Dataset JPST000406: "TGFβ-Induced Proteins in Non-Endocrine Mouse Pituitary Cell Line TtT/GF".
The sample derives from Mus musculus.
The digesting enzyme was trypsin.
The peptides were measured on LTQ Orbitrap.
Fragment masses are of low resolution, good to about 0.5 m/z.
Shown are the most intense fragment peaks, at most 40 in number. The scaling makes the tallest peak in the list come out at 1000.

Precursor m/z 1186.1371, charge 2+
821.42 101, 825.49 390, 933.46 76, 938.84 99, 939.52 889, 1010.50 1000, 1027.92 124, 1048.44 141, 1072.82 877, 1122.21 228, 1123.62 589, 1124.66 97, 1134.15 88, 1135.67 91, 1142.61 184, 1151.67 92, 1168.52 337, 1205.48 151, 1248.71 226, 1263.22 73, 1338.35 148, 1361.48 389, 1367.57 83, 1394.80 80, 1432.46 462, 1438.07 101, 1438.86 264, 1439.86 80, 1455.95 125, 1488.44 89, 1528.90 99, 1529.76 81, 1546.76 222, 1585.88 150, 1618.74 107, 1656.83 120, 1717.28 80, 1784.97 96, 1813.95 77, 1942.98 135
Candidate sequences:
1. GAVPYVQAFDSLLANPVAEYLK[Label:13C(6)] (prob. 0.99)
Modified residues: a heavy SILAC label on K22
Elemental formula: C105[13C]6H169N25O32
Calculated monoisotopic mass: 2370.2567 Da
Cleavages seen: 14 of 21
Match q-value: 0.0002
Protein match: Adenylyl cyclase-associated protein 1 (Cap1, P40124)
Species: Mus musculus
Observed mass: 2370.260 Da
Order not shown by the fragments: G1-A2, P4-V6, P16-A18, Y20-K22
Explained peaks:
821.42 101 unknown, 825.49 390 y7, 933.46 76 b9, 938.84 99 unknown, 939.52 889 y8, 1010.50 1000 y9, 1027.92 124 unknown, 1048.44 141 b10, 1072.82 877 y19++, 1122.21 228 y20++, 1123.62 589 y10, 1124.66 97 y10 isotope, 1134.15 88 unknown, 1135.67 91 b11, 1142.61 184 unknown, 1151.67 92 unknown, 1168.52 337 unknown, 1205.48 151 unknown, 1248.71 226 b12, 1263.22 73 unknown, 1338.35 148 unknown, 1361.48 389 unknown, 1367.57 83 unknown, 1394.80 80 unknown, 1432.46 462 unknown, 1438.07 101 unknown, 1438.86 264 y13, 1439.86 80 y13 isotope, 1455.95 125 unknown, 1488.44 89 unknown, 1528.90 99 unknown, 1529.76 81 unknown, 1546.76 222 b15, 1585.88 150 y14, 1618.74 107 unknown, 1656.83 120 y15, 1717.28 80 unknown, 1784.97 96 y16, 1813.95 77 b18, 1942.98 135 b19